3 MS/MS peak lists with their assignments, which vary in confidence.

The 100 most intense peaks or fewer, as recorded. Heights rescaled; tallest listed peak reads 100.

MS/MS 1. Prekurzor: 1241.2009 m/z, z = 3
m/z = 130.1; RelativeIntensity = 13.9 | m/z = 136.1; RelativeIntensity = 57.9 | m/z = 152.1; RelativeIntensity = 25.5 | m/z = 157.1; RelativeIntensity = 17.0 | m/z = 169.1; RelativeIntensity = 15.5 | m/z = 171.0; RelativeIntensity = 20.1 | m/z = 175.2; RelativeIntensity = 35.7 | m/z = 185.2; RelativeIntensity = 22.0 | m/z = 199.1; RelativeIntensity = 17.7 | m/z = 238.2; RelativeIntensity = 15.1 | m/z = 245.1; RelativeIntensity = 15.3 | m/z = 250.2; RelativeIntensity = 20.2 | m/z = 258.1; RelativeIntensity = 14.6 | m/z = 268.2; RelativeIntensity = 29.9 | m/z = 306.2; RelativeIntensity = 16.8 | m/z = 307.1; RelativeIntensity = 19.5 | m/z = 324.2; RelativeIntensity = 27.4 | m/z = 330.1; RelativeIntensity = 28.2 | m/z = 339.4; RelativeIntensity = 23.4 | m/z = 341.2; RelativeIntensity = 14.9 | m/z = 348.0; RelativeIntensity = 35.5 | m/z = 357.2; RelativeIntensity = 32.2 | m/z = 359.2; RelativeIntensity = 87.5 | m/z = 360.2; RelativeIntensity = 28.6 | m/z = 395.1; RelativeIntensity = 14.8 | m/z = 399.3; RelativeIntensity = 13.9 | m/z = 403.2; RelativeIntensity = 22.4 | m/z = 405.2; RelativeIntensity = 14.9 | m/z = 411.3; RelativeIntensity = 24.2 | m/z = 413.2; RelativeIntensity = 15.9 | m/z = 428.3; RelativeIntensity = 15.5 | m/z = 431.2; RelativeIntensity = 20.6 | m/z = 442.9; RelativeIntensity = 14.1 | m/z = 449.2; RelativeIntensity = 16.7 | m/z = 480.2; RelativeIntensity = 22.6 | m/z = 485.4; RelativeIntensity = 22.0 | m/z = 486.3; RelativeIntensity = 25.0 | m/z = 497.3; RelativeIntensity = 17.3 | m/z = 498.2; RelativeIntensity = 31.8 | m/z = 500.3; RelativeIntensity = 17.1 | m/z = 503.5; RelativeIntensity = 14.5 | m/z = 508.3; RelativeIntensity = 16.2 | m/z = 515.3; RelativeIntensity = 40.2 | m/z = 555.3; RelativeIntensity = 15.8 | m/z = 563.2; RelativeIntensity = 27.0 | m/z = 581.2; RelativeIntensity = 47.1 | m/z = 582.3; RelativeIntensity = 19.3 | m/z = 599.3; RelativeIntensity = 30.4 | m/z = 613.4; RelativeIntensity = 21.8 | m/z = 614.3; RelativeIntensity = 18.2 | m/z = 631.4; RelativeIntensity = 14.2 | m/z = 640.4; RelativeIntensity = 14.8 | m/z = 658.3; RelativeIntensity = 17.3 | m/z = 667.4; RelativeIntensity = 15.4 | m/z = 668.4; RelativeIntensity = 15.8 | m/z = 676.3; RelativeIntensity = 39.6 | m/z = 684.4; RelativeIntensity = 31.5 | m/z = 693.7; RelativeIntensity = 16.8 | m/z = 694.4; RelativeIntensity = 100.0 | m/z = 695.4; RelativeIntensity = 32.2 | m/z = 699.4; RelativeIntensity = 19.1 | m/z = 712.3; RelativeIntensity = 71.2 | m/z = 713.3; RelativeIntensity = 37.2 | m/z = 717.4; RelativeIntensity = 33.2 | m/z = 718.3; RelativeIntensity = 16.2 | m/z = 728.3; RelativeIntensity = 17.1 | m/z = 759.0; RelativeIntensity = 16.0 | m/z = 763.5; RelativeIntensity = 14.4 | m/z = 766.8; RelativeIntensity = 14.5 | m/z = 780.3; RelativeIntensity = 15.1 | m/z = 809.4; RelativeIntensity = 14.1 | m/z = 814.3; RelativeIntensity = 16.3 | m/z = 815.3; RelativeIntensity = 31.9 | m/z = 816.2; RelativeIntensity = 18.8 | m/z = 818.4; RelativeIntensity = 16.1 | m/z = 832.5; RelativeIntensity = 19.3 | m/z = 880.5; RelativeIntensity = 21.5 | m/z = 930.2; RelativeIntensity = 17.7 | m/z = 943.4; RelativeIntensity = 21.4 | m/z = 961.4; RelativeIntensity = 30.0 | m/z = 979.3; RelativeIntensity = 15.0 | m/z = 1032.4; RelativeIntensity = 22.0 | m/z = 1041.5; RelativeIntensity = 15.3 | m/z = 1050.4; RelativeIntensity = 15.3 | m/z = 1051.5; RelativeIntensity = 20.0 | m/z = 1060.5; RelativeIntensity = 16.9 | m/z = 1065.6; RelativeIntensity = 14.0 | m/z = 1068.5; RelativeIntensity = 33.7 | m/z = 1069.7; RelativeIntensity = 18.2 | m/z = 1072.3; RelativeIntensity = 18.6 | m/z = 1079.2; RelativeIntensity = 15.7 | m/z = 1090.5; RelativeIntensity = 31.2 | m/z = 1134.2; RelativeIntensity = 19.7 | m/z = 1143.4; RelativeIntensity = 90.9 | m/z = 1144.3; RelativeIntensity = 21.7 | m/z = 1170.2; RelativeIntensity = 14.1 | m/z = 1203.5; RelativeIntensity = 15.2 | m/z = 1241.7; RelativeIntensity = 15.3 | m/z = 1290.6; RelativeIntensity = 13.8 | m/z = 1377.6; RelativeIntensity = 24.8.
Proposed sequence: GEHSSTLPASTPSYTSGTSPTSLSSLEEDSDSS(+79.97)PSR (probable, 95%)
Modified residues: phosphorylation on S33
Calculated mass: 3720.5800 Da
Matched intensity: 42%
From protein: Protein bassoon (Bsn, O88737)
Protein's organism: Mus musculus
Marked peaks:
136.1 Y immonium
169.1 b2-H2O
175.2 y1
306.2 b3-H2O
324.2 b3
359.2 y3
360.2 y3 iso1
405.2 b8++
411.3 b4
428.3 y4-H3PO4
480.2 b5-H2O
498.2 b5
508.3 y4-H2O
515.3 y5-H3PO4
581.2 b6-H2O
582.3 b6-H2O iso1
599.3 b6
613.4 y5
712.3 b7
713.3 b7 iso1
717.4 y7-H3PO4
718.3 y7-H3PO4 iso1
728.3 y6
759.0 b15++
809.4 b8
815.3 y7
816.2 y7 iso1
880.5 b9
961.4 y9-H3PO4
1068.5 b11
1069.7 b11 iso1
1090.5 y10-H3PO4
1203.5 y11-H3PO4
1290.6 y12-H3PO4
1377.6 y13-H3PO4

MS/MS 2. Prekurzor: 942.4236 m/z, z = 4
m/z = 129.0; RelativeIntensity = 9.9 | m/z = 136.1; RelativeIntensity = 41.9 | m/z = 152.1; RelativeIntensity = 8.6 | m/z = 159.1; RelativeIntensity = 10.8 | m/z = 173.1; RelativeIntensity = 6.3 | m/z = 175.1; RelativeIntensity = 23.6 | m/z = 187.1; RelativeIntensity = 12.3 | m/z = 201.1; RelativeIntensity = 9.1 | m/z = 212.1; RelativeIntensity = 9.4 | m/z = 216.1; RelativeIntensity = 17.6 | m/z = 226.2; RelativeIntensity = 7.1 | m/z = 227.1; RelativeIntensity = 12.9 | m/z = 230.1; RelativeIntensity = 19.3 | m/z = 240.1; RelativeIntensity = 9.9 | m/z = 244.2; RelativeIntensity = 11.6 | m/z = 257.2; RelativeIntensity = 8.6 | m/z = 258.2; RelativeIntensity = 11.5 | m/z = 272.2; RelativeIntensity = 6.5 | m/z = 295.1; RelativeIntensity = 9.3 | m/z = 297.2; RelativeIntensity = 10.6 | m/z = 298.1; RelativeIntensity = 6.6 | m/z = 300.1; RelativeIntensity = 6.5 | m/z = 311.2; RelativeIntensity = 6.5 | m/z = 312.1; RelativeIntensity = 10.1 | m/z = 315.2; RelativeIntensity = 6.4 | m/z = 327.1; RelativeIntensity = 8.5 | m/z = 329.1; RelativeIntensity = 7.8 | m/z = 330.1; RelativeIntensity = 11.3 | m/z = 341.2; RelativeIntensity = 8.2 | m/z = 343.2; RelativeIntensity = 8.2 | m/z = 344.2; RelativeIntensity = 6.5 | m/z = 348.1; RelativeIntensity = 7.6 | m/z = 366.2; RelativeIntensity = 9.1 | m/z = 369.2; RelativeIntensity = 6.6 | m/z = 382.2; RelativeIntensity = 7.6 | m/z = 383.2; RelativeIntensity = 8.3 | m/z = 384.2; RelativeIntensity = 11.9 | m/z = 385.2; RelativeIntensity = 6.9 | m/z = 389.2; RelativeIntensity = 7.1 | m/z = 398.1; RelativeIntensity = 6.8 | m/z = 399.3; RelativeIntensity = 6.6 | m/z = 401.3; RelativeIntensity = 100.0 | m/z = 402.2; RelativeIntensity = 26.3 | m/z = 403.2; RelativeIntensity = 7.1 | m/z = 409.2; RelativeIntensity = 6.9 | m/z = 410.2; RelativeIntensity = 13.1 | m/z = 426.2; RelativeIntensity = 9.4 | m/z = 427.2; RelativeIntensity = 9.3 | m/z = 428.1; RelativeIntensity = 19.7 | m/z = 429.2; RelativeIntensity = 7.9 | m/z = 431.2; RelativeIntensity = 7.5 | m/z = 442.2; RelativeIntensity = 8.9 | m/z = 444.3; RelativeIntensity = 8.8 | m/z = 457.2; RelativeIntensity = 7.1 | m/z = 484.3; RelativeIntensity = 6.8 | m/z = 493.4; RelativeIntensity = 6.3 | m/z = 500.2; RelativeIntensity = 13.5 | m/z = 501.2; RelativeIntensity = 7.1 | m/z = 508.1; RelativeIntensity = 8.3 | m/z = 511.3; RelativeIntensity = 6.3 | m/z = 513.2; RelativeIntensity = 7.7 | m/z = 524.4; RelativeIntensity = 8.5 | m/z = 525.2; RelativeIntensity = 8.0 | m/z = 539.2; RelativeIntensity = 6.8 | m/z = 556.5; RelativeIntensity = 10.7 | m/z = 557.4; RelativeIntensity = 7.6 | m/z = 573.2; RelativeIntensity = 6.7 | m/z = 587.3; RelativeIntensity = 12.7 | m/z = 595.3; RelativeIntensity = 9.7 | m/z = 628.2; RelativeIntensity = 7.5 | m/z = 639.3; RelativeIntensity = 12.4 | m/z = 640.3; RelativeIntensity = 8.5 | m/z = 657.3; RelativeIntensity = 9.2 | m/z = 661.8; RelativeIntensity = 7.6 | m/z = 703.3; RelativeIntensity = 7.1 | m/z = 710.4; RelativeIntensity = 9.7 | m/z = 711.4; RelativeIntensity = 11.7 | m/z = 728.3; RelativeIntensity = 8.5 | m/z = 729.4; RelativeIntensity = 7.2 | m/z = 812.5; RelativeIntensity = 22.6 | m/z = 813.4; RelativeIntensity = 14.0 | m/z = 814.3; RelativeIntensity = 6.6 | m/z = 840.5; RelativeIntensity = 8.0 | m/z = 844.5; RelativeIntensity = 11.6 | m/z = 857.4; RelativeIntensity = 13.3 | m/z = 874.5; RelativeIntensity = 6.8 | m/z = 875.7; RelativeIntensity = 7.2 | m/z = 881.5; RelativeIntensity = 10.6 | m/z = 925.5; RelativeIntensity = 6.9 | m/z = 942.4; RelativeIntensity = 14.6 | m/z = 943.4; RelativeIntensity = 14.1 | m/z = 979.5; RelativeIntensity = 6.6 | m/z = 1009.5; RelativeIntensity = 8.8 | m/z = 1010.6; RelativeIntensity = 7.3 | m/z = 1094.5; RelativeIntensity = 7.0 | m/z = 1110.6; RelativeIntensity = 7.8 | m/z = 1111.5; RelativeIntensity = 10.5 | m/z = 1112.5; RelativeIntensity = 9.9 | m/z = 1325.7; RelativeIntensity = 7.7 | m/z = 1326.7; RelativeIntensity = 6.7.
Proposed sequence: no confident match

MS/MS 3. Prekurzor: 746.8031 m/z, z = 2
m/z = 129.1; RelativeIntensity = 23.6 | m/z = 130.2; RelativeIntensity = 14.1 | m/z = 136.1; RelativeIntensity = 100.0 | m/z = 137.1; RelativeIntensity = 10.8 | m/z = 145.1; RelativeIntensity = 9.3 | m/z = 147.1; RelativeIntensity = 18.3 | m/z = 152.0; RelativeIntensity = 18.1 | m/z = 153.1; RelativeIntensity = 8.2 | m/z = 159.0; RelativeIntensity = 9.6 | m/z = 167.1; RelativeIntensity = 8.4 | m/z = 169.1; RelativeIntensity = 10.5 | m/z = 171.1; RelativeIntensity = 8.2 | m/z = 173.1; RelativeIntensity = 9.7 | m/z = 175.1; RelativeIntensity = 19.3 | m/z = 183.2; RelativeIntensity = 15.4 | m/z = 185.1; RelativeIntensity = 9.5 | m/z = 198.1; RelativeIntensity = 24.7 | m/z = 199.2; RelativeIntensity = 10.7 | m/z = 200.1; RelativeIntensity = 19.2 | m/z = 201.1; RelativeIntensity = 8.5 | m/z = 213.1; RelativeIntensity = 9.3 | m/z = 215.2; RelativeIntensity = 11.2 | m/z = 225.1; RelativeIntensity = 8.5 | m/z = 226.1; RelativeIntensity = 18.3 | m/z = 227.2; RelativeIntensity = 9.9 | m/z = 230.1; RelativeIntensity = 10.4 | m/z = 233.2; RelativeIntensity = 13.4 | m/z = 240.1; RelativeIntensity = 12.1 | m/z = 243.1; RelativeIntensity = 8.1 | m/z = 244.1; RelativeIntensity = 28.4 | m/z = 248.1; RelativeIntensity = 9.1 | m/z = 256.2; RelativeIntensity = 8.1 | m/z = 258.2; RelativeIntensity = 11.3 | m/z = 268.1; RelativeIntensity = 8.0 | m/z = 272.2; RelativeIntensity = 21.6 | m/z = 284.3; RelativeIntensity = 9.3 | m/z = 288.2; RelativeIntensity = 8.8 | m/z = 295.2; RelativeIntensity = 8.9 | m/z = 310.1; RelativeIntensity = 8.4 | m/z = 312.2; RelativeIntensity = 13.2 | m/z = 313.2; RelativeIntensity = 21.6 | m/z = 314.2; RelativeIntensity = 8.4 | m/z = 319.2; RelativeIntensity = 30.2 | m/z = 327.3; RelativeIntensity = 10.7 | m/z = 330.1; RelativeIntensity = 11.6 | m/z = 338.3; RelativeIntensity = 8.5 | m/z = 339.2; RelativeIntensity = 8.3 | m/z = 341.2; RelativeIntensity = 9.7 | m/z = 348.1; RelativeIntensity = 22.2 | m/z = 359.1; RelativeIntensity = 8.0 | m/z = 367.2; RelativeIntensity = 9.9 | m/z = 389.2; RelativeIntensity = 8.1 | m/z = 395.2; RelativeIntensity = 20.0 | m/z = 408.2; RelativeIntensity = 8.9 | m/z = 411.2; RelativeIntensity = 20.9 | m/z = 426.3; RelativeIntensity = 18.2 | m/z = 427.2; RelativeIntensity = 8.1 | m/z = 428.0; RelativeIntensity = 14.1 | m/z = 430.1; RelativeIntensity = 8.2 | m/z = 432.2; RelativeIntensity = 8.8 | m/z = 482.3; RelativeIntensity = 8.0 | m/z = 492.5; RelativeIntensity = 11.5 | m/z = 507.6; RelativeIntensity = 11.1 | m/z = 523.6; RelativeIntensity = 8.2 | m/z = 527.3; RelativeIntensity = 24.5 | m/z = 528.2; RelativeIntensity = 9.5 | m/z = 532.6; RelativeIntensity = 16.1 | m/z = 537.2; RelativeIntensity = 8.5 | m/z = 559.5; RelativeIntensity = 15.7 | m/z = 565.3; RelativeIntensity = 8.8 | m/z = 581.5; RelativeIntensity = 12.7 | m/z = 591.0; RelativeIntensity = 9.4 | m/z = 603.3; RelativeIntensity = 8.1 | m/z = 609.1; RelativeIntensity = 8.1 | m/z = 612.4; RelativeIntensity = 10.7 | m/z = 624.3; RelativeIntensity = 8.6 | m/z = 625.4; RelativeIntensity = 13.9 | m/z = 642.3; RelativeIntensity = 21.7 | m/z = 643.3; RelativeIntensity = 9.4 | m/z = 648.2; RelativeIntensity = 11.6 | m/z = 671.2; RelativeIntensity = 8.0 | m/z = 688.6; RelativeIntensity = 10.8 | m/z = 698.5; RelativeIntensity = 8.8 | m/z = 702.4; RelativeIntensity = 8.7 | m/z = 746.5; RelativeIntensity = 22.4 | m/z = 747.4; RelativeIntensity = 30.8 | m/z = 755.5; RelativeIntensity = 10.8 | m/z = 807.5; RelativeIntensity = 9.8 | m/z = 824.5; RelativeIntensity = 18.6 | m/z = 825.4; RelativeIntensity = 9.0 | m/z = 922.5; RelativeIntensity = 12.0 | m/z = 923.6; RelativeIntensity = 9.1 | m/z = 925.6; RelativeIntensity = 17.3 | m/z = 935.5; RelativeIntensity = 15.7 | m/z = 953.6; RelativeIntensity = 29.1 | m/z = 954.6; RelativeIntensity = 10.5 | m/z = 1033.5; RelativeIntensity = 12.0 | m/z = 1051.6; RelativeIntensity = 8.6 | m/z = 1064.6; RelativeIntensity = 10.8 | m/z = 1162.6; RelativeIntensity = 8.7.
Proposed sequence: GSAQES(+79.97)LDTIS(+79.97)PK (probable, 95%)
Modified residues: phosphorylation on S6 and phosphorylation on S11
Calculated mass: 1491.5895 Da
Matched intensity: 23%
From protein: Microtubule-associated protein 2 (Map2, P20357)
Protein's organism: Mus musculus
Marked peaks:
129.1 y1-H2O
145.1 b2
147.1 y1
198.1 b3-H2O
226.1 y2-H2O
244.1 y2
313.2 y3-H3PO4
327.3 b4-NH3
411.2 y3
426.3 y4-H3PO4
527.3 y5-H3PO4
528.2 y5-H3PO4 iso1
625.4 y5
642.3 y6-H3PO4
643.3 y6-H3PO4 iso1
755.5 y7-H3PO4
922.5 y8-H3PO4
923.6 y8-H3PO4 iso1
1051.6 y9-H3PO4

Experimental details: The sample originates from Mus musculus. Instrument of acquisition: Orbitrap Fusion Lumos. Expect fragment mass errors of up to 0.5 m/z.